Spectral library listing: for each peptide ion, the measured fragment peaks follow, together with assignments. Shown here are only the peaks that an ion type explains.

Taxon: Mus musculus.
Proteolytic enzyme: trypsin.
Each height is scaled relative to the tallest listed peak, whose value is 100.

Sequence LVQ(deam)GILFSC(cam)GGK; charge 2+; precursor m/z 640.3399
- 120.081/19 <imm(F)>
- 129.102/14 <y1-H2O>
- 130.086/3 <y1-NH3>
- 147.113/8 <y1>
- 185.165/100 <a2>
- 187.071/9 <int(Q(deam)G)>
- 201.123/7 <int(VQ(deam)-CO)>
- 204.134/4 <y2>
- 213.160/42 <b2>
- 229.118/6 <int(VQ(deam))>
- 261.156/14 <y3>
- 300.155/15 <int(Q(deam)GI)>
- 342.203/4 <b3>
- 371.228/3 <a4>
- 399.225/9 <b4>
- 413.241/5 <int(Q(deam)GIL)>
- 421.185/24 <y4>
- 508.219/44 <y5>
- 655.285/45 <y6>
- 768.370/57 <y7>
- 881.455/9 <y8>
- 938.475/36 <y9>
- 1049.501/16 <y10-H2O>
- 1067.517/55 <y10>
- 1166.584/7 <y11>
P(correct): 99%